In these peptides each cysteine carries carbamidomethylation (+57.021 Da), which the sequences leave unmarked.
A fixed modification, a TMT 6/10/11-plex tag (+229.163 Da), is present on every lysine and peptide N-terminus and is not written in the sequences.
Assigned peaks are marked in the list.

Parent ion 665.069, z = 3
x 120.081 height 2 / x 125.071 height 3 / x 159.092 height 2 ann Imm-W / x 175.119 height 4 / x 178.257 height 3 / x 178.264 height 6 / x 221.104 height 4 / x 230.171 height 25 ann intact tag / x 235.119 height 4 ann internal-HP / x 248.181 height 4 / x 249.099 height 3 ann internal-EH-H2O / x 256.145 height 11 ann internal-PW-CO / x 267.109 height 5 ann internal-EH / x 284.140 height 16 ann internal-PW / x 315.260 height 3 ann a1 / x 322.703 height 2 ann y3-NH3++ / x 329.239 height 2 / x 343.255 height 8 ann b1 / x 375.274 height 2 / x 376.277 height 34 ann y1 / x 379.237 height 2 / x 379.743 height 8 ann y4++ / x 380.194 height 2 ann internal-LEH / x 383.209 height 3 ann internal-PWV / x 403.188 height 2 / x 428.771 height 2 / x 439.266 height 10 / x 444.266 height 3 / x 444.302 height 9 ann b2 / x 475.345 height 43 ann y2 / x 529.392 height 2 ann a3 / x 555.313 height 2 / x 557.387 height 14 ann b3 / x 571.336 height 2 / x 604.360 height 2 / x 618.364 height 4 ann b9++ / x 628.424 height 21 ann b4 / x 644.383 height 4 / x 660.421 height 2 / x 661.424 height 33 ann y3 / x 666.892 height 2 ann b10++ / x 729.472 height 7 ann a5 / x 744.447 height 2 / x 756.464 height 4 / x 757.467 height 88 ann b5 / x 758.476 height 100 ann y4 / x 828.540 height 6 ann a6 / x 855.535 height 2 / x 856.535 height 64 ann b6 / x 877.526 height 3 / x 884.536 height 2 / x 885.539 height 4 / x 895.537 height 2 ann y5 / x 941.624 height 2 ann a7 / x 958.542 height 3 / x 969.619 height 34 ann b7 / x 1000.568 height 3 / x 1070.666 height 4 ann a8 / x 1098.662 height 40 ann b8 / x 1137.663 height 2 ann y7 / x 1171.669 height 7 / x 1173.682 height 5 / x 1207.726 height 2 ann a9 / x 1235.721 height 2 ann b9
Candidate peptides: {"LTLAEVLEHPWVK": 0.99}
PTMs: only the fixed ones
Calculated mass: 1992.1814 Da
Share of listed intensity explained: 86%
Measured neutral mass: 1992.185 Da

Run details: In terms of species, the sample is from Cricetulus griseus. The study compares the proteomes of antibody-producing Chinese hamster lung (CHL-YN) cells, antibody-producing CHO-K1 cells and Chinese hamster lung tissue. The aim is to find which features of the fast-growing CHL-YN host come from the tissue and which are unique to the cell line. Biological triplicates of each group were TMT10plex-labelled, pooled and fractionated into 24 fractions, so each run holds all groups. Experimental condition: tmt channels: CHO-K1-IgG cells, CHL-YN-IgG cells, lung tissue (triplicates); fraction: 24. Proteins were proteolysed with trypsin. These are HCD spectra acquired on Orbitrap Fusion Lumos.